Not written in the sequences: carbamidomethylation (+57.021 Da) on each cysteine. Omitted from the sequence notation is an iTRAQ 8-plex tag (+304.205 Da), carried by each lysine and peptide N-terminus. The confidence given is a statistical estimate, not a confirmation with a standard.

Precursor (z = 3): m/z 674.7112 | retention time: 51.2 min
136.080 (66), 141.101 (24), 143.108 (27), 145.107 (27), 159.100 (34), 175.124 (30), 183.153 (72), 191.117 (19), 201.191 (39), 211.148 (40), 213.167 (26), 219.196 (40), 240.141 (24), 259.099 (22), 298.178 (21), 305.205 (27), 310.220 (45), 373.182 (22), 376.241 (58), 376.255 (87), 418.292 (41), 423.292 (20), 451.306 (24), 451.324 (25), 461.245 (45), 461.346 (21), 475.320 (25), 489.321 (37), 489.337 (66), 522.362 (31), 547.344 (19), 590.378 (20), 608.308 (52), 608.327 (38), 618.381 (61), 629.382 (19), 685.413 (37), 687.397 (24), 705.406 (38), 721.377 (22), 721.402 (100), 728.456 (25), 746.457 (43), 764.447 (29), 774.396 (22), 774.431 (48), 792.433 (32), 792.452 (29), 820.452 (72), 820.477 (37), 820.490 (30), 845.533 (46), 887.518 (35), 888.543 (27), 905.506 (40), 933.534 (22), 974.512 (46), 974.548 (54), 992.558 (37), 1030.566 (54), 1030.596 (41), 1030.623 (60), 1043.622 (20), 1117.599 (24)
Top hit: ALESSLSPIVIFATNR
Reliability: very high, 99%
Not ruled out: none
Modifications: only the fixed ones
Error: -17.1 ppm
Explained intensity: 37%
Order not fixed by the main ion series: L6-S7, A13-R16
Ion assignments:
136.080 66 unknown
141.101 24 unknown
143.108 27 unknown
145.107 27 unknown
159.100 34 unknown
175.124 30 unknown
183.153 72 unknown
191.117 19 unknown
201.191 39 unknown
211.148 40 unknown
213.167 26 unknown
219.196 40 unknown
240.141 24 unknown
259.099 22 unknown
298.178 21 int. LSP
305.205 27 unknown
310.220 45 unknown
373.182 22 y3-17
376.241 58 unknown
376.255 87 b1
418.292 41 unknown
423.292 20 unknown
451.306 24 unknown
451.324 25 unknown
461.245 45 y4
461.346 21 a2
475.320 25 unknown
489.321 37 unknown
489.337 66 b2
522.362 31 unknown
547.344 19 unknown
590.378 20 a3
608.308 52 y5
608.327 38 unknown
618.381 61 b3
629.382 19 unknown
685.413 37 unknown
687.397 24 b4-18
705.406 38 b4
721.377 22 unknown
721.402 100 y6
728.456 25 unknown
746.457 43 unknown
764.447 29 a5
774.396 22 unknown
774.431 48 b5-18
792.433 32 b5
792.452 29 unknown
820.452 72 unknown
820.477 37 y7
820.490 30 unknown
845.533 46 unknown
887.518 35 b6-18
888.543 27 unknown
905.506 40 unknown
933.534 22 y8
974.512 46 unknown
974.548 54 b7-18
992.558 37 b7
1030.566 54 unknown
1030.596 41 y9
1030.623 60 unknown
1043.622 20 unknown
1117.599 24 unknown

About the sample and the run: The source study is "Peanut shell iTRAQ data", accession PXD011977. The sample was sourced from Arachis hypogaea. Sample details: run type: fraction series; material: shell; extract: high-pH reversed-phase peptide fraction; itraq channels: mixed treatment conditions. Proteins were subjected to digestion with trypsin. Acquired on TripleTOF 5600.